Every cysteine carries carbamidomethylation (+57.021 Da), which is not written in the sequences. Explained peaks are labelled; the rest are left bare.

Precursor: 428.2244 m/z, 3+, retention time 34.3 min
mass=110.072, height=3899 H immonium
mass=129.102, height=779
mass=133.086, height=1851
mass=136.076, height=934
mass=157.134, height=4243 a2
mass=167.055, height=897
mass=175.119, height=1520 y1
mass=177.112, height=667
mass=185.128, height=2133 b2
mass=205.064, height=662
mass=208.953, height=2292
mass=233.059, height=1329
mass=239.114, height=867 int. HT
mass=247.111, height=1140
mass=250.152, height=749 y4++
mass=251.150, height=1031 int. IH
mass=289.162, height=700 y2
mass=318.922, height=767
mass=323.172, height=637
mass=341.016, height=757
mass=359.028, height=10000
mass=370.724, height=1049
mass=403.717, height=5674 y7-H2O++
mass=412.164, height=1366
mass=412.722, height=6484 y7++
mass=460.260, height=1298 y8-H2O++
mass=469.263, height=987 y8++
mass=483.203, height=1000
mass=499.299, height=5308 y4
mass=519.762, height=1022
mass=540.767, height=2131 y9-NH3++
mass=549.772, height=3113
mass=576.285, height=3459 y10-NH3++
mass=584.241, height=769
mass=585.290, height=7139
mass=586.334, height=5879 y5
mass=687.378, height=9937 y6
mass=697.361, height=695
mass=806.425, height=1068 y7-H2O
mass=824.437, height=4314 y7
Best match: LACIHTSPLNR with an M+1 precursor (prob. 90%)
Modifications: only the fixed ones | Formula: C54H92N18O16S | Monoisotopic mass: 1280.6659 Da | Share of listed intensity explained: 61% | Backbone bonds with an ion: 8 of 10 | From protein: Sperm acrosome membrane-associated protein 1 (SPACA1, Q9HBV2) | Protein's organism: Homo sapiens | Measured neutral mass: 1281.651 Da (M+1 peak) | Order not shown by the fragments: L1-A2, P8-L9

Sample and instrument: The sample comes from Homo sapiens. Protein digestion was performed with trypsin. Note that fragmentation was by HCD.